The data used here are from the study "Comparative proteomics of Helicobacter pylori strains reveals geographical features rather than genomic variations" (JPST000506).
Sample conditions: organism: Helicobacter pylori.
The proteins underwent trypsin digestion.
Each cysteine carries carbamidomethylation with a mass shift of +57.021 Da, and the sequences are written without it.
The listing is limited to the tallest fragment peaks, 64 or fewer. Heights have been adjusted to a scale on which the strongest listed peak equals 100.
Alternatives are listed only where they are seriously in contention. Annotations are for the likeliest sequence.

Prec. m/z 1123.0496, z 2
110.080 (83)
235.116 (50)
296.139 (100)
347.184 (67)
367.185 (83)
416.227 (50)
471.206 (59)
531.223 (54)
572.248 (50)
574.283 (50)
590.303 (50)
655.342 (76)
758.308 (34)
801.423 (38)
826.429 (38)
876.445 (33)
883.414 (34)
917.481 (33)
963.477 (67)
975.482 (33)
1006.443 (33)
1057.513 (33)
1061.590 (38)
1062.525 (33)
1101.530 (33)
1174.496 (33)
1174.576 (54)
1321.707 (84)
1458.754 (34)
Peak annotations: 1321.71 -> y11+; 1458.75 -> y12+; 975.48 -> y16++; 296.14 -> b3+
Candidate: TGHAYAWHFLVSGWSALWR
Confidence in the match: 60%
Also possible: something unlisted (40%)
Precursor neutral mass: 2244.085 Da